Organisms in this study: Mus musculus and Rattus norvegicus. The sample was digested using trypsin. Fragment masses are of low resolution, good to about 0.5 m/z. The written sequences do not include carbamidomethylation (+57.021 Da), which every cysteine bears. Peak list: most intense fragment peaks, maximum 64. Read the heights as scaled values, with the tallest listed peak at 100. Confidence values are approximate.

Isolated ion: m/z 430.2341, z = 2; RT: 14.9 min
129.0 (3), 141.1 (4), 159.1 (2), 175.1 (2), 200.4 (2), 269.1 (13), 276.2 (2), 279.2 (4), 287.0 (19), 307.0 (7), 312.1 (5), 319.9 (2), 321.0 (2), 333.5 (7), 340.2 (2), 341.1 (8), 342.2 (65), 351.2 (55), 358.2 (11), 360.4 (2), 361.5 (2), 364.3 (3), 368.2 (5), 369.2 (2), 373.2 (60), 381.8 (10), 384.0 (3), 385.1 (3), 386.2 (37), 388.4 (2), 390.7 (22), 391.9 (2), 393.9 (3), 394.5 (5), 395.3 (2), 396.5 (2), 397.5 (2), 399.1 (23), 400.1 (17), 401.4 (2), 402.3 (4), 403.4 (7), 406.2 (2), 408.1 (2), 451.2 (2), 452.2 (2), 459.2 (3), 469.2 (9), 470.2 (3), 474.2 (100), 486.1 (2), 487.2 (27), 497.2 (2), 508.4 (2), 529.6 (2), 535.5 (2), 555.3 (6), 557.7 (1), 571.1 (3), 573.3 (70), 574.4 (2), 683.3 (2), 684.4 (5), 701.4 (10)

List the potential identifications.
{"GTQVTPTR": "99%"}

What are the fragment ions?
141.1 [b2-H2O]; 159.1 [b2]; 175.1 [y1]; 269.1 [b3-H2O]; 287.0 [b3]; 342.2 [y6-H2O²⁺]; 351.2 [y6²⁺]; 358.2 [a4]; 368.2 [b4-H2O]; 373.2 [y3]; 386.2 [b4]; 459.2 [a5]; 469.2 [b5-H2O]; 474.2 [y4]; 487.2 [b5]; 555.3 [y5-H2O]; 573.3 [y5]; 574.4 [y5 iso1]; 683.3 [y6-H2O]; 684.4 [y6-NH3]; 701.4 [y6]

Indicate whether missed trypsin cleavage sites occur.
Zero.